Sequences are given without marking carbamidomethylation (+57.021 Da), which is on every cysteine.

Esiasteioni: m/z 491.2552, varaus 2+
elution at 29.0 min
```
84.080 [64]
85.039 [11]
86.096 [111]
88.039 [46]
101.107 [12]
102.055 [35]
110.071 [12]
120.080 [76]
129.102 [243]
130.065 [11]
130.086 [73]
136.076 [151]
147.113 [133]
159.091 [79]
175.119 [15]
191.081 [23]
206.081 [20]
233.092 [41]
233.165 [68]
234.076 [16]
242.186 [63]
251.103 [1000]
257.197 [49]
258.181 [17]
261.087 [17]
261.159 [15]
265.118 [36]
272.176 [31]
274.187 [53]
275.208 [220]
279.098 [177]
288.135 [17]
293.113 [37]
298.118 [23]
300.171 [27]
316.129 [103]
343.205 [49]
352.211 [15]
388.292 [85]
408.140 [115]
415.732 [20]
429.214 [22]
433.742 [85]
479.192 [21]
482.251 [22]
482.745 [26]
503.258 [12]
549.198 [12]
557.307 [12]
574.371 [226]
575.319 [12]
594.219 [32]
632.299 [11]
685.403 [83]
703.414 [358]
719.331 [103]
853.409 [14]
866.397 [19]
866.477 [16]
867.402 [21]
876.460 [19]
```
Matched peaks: 84.080 is imm K-17; 86.096 is imm L/I; 88.039 is a1; 101.107 is imm K; 102.055 is imm E; 129.102 is y1-18; 130.086 is y1-17; 136.076 is imm Y; 147.113 is y1; 159.091 is imm W; 242.186 is int. IK; 251.103 is a2; 257.197 is y2-18; 258.181 is y2-17; 261.087 is b2-18; 265.118 is int. YE-28; 272.176 is int. WI-28; 275.208 is y2; 279.098 is b2; 288.135 is int. EW-28; 293.113 is int. YE; 298.118 is int. EW-18; 300.171 is int. WI; 316.129 is int. EW; 343.205 is y5-18^2+; 352.211 is y5^2+; 388.292 is y3; 408.140 is b3; 429.214 is int. EWI; 433.742 is y6^2+; 479.192 is int. YEW; 482.251 is p-18^2+; 482.745 is p-17^2+; 557.307 is int. EWIK; 574.371 is y4; 594.219 is b4; 685.403 is y5-18; 703.414 is y5; 866.477 is y6
Likeliest peptide: DYEWIKK, almost certain, 99%
Modified residues: none
Chemical formula: C47H68N10O13
Matched intensity: 87%
Bond coverage: 6 of 6
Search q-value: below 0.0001
Protein match: Aminomethyltransferase (gcvT, A0A246ET92)
Location: 121-127
Neutral mass: 980.496 Da
Order not fixed by the main ion series: none
Likely interfering peptide: LFSENDVR [z=2] - 175.119 is y1; 261.159 is b2; 274.187 is y2; 503.258 is y4; 632.299 is y5; 719.331 is y6; 866.397 is y7

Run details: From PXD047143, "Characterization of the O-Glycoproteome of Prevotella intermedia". Source organism: Prevotella intermedia ATCC 25611 = DSM 20706. Sample conditions: strain: ATCC 25611. Protein cleavage by trypsin. The instrument used was Orbitrap Fusion Lumos.